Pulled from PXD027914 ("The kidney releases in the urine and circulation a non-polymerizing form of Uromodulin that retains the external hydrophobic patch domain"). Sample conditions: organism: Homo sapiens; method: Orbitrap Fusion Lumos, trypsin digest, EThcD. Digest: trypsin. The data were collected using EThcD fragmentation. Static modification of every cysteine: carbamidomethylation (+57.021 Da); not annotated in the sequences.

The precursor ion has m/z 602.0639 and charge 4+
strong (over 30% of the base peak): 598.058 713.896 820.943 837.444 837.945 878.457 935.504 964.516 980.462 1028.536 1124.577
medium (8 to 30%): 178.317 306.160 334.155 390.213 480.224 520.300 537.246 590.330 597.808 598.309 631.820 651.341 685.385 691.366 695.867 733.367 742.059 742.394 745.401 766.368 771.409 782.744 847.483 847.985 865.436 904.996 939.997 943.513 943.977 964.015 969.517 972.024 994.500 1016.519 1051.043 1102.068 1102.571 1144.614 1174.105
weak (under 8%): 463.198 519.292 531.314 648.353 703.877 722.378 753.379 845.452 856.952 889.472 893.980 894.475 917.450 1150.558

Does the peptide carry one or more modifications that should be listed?
None.

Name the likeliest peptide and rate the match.
WFEGVPSPVKKPGDVDMTIFR 99%

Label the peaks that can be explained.
a2+ 306.160 | b2+ 334.155 | b3+ 463.198 | c3+ 480.224 | y4-NH3+ 519.292 | z4+ 520.300 | c4+ 537.246 | precursor-NH3++++ 597.808 | precursor-NH3++++ isotope 598.058 | precursor-NH3++++ 2nd isotope 598.309 | z11++ 631.820 | y18+++ 648.353 | z5+ 651.341 | c12++ 685.385 | y19+++ 691.366 | z12++ 695.867 | y12++ 703.877 | c13++ 713.896 | c6+ 733.367 | z13++ 745.401 | z6+ 766.368 | c14++ 771.409 | c15++ 820.943 | z15++ 837.444 | z15++ isotope 837.945 | y15++ 845.452 | z7+ 865.436 | c16++ 878.457 | y16++ 893.980 | y16++ isotope 894.475 | c8+ 917.450 | z17++ 935.504 | y17++ 943.513 | c17++ 943.977 | z18++ 964.015 | z18++ isotope 964.516 | y18++ 972.024 | z8+ 980.462 | c18++ 994.500 | c9+ 1016.519 | z19++ 1028.536 | c19++ 1051.043 | z20++ 1102.068 | z20++ isotope 1102.571 | c20++ 1124.577 | c10+ 1144.614 | y10+ 1150.558

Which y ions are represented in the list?
y10, y12, y15, y16, y17, y18 and y19.

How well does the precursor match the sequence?
The theoretical m/z is 602.0635, which gives an error of +0.6 ppm.

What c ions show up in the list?
c3, c4, c6, c8, c9, c10, c12, c13, c14, c15, c16, c17, c18, c19 and c20.